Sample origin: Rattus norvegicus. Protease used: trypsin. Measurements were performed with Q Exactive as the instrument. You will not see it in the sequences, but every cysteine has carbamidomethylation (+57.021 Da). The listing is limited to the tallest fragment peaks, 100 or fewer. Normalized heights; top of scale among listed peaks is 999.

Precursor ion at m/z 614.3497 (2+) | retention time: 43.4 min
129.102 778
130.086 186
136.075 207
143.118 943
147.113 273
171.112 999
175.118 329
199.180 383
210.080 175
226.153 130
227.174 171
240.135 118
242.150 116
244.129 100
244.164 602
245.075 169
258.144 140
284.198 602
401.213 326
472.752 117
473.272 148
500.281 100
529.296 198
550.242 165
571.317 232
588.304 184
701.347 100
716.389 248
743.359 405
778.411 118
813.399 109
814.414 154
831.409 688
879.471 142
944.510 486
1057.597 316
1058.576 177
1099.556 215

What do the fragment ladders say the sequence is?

Converting the precursor at m/z 614.3497 (2+) to neutral mass gives 1226.685 Da.

y series, C-terminal residue first, counted from water plus a proton (19.018):
y1 147.113: +128.095 = K
y2 244.164: +97.051 = P
y4 473.272: +229.108 = possibly Q + T (order not shown)
y5 588.304: +115.032 = D
y6 716.389: +128.085 = K
y7 831.409: +115.020 = D
y8 944.510: +113.101 = L/I
y9 1057.597: +113.087 = L/I
Subtracting the last y ion from MH+: 170.10 = possibly A + V, or G + L/I (order not shown)

From a start of one proton (1.007), the b ions read from the N-terminal end:
b2 171.112: +170.105 = possibly A + V, or G + L/I (order not shown)
b3 284.198: +113.086 = L/I

Putting the steps together: <gap 170.105>LLDKD<gap 229.108>PK. This is not a full sequence. I and L are not distinguished.

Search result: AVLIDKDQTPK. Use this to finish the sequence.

170.105: AV, 170.106 by calculation
229.108: QT, 229.106 by calculation
Its calculated mass is 1226.687 Da, and the precursor gives 1226.685.

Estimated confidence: 99%
Peak annotations:
  147.11 y1
  244.16 y2
  473.27 y4
  588.30 y5
  716.39 y6
  831.41 y7
  944.51 y8
  472.75 y8++
  1057.60 y9
  529.30 y9++
  171.11 b2
  284.20 b3
  129.10 y1-H2O
  130.09 y1-NH3
  226.15 y2-H2O
  813.40 y7-H2O
  143.12 a2
  199.18 internal-LI-CO
  227.17 internal-LI
  244.13 internal-DK